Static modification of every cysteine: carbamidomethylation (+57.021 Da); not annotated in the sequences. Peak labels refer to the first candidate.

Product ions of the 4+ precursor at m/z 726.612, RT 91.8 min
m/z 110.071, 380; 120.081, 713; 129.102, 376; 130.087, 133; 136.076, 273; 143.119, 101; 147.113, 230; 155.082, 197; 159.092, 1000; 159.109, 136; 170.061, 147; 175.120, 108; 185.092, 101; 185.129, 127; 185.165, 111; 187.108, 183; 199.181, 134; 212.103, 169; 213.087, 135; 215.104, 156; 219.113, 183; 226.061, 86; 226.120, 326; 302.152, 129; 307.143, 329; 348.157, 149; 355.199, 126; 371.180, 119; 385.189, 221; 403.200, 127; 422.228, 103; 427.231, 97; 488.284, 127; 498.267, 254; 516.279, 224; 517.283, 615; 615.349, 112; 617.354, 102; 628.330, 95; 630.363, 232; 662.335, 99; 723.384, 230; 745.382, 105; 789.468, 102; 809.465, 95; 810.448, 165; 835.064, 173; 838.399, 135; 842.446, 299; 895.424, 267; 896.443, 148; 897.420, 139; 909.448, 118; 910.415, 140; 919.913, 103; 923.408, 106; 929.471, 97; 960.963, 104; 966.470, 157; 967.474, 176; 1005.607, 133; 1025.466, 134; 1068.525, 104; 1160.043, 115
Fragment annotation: 120.081 imm F, 517.283 y4, 110.071 imm H, 129.102 y1-H2O, 307.143 y2, 842.446 y7, 136.076 imm Y, 498.267 b5-H2O, 630.363 y5, 147.113 y1, 516.279 b5, 385.189 b4-H2O, 155.082 b2, 187.108 int(SV), 967.474 y16++, 212.103 int(PN), 213.087 int(PD), 130.087 y1-NH3, 302.152 b3, 403.200 b4, 355.199 int(GLSP), 615.349 b6, 745.382 y6, 185.092 int(SP), 929.471 y8
Proposed sequence: PGFTIVGPNSVQCYHFGLSPDLPICK - 99%
Mods: only the fixed ones | Formula: C132H199N33O37S2 | Monoisotopic mass: 2902.4146 Da | Share of listed intensity explained: 49% | Taxon: Homo sapiens

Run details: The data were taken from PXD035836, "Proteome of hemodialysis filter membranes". Species of origin: Homo sapiens. Conditions of this sample: material: hemodialysis membrane eluate; clinical group: end stage renal disease; treatment: hemodialysis; extract: chaotropic buffer elution; time: day 5; method: Orbitrap Exploris 480 with FAIMS. Proteolytic enzyme: trypsin. The fragmentation method was HCD.